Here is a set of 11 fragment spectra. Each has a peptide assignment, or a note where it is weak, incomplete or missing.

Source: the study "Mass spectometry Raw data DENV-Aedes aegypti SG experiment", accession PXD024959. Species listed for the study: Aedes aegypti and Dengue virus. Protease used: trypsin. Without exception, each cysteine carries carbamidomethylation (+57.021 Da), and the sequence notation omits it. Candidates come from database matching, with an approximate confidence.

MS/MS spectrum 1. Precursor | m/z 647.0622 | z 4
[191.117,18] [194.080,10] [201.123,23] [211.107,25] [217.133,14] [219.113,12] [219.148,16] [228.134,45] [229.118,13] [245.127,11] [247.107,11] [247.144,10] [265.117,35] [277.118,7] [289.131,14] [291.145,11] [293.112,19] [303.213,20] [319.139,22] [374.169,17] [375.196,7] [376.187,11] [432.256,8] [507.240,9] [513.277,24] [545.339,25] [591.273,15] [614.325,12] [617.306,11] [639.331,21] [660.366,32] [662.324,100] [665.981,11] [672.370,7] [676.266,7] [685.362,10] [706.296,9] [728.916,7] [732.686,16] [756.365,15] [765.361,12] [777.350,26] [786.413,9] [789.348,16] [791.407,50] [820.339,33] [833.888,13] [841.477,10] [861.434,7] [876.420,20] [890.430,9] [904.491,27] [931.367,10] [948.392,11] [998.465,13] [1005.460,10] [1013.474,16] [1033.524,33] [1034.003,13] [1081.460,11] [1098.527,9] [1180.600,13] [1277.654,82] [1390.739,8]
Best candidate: unassigned

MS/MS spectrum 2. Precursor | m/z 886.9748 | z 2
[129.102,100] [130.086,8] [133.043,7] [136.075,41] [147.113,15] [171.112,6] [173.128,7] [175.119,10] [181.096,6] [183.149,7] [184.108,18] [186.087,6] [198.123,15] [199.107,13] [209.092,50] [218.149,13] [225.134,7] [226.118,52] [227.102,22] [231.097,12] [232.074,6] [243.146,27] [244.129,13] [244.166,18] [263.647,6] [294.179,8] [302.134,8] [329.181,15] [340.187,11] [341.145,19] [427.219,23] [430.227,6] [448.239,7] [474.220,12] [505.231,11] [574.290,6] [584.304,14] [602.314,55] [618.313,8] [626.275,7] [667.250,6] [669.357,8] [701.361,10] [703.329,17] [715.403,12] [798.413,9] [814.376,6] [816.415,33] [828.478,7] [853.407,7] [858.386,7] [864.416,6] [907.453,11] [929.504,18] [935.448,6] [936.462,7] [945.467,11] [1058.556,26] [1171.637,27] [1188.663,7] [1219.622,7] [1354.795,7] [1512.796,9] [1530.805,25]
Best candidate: unassigned

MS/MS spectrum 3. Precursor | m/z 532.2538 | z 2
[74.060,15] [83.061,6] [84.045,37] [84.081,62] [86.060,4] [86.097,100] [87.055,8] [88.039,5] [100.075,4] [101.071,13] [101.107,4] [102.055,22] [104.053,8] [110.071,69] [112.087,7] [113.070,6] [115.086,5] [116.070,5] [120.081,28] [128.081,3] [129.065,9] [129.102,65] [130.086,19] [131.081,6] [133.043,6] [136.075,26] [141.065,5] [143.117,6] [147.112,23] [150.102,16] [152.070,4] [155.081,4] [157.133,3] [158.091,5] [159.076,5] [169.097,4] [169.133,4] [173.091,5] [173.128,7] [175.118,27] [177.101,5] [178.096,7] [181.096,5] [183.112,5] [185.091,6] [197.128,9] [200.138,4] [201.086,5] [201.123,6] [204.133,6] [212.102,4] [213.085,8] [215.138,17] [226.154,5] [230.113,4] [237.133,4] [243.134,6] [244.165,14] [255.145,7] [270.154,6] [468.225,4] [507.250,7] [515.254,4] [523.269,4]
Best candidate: no peptide assigned

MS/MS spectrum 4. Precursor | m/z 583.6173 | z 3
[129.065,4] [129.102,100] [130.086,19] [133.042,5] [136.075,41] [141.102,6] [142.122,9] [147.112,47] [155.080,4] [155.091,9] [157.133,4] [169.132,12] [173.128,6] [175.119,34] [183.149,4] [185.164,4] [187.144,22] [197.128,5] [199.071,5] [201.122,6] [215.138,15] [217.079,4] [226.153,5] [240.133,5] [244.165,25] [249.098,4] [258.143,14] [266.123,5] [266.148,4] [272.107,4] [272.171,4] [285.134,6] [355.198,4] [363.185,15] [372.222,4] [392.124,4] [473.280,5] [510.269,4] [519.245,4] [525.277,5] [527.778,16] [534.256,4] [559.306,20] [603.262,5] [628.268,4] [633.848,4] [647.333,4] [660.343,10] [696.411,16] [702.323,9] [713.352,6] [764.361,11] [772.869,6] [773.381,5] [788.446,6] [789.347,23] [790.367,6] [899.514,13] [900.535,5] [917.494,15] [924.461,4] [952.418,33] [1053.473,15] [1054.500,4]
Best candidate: unidentified

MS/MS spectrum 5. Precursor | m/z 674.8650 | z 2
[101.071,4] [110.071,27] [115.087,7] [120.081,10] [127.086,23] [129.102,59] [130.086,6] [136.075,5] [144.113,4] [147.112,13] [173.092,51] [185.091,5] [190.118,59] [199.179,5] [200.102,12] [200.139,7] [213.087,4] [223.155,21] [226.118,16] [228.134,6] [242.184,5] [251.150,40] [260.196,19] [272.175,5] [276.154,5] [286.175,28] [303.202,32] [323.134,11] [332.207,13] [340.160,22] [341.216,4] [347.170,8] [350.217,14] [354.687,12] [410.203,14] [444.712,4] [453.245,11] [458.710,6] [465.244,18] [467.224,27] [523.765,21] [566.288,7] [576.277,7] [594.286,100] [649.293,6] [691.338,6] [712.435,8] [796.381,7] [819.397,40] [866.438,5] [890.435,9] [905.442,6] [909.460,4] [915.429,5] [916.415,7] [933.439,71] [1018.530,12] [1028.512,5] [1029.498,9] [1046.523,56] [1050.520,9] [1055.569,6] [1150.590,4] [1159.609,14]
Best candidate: no reliable match

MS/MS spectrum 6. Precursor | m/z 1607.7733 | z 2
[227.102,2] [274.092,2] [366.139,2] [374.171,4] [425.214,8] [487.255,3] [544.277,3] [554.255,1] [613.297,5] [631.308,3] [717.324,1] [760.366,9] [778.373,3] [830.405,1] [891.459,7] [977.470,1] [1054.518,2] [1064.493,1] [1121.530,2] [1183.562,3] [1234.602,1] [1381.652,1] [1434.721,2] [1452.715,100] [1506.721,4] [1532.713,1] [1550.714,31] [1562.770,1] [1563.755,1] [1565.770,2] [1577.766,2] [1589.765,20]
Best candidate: unknown

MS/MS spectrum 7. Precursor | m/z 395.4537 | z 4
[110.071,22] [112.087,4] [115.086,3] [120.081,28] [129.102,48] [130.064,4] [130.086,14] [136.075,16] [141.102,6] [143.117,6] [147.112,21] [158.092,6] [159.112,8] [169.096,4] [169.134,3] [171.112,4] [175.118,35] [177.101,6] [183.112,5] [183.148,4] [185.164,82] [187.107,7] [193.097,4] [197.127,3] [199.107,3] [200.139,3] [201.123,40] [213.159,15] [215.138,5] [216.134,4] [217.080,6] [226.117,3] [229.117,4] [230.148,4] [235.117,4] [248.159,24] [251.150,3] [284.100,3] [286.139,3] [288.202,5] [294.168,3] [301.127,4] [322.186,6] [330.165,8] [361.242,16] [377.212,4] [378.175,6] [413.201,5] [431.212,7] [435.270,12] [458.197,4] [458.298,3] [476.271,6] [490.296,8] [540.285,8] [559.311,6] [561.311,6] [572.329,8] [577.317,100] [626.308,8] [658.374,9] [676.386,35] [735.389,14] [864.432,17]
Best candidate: not identified

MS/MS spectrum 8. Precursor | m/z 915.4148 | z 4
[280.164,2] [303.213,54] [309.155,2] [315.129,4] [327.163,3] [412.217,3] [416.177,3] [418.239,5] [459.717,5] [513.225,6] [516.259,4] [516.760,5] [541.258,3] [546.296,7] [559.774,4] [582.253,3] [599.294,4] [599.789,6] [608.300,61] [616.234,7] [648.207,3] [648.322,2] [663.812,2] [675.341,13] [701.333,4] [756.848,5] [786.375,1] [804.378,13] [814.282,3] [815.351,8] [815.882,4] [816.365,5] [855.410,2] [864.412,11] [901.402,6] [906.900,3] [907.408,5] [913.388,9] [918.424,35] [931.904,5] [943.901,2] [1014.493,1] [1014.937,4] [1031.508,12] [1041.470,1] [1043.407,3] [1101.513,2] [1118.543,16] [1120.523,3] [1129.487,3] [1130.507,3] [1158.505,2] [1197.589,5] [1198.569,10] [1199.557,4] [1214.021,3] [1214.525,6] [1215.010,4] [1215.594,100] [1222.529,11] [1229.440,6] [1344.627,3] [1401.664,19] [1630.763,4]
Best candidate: no reliable match

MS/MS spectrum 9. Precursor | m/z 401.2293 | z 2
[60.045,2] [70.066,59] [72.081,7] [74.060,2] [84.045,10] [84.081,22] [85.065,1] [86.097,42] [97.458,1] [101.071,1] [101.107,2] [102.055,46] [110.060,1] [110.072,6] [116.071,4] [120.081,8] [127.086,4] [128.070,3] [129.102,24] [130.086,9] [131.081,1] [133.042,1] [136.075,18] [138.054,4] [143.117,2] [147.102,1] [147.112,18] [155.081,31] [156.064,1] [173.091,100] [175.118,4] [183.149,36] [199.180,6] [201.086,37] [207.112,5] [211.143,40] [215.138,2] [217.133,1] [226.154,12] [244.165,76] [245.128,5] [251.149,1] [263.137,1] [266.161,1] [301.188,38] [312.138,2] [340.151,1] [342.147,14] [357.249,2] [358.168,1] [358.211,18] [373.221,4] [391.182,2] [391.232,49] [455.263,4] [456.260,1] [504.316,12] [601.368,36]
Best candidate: AEPIFPK, high
Mass error: +1.0 ppm
Intensity explained: 84%
Backbone bonds with an ion: 5 of 6
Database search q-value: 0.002
Fragment annotation: imm P (70.066), imm E-H2O (84.045), imm K-NH3 (84.081), imm L/I (86.097), imm K (101.107), imm E (102.055), imm F (120.081), y1-H2O (129.102), y1-NH3 (130.086), y1 (147.112), a2 (173.091), int PI-CO (183.149), b2 (201.086), int PI (211.143), int FP-CO (217.133), y2-H2O (226.154), y2 (244.165), int FP (245.128), y5++ (301.188), int PIF (358.211), y3-H2O (373.221), y3 (391.232), int PIFP (455.263), y4 (504.316), y5 (601.368)

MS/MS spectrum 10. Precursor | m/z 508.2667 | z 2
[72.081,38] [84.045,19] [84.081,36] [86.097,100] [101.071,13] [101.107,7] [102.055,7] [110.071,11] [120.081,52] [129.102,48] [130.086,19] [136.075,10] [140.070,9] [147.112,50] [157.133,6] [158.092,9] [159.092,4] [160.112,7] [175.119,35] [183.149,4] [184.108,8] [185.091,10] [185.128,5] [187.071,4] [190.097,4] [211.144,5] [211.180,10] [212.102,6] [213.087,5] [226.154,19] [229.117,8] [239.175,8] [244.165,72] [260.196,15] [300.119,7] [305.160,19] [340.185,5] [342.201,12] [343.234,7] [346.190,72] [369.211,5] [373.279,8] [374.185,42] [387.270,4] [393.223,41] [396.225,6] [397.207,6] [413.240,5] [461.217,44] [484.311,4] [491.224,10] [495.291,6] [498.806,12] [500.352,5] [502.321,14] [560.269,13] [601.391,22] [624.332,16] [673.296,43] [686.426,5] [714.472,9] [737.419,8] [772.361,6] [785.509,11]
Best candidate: unidentified

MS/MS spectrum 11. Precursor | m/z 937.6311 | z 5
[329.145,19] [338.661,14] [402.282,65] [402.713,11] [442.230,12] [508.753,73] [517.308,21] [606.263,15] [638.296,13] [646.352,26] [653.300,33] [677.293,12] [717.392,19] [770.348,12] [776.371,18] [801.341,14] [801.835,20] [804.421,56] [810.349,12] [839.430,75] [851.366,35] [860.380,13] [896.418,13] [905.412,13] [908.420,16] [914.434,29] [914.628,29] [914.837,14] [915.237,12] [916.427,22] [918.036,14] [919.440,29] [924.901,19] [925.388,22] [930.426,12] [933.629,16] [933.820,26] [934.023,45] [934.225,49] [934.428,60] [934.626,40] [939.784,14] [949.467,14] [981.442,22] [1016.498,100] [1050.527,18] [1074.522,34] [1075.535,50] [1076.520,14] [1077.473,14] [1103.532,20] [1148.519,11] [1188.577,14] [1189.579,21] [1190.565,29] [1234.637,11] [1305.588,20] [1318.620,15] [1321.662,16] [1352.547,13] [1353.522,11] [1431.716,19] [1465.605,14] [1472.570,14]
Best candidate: no peptide assigned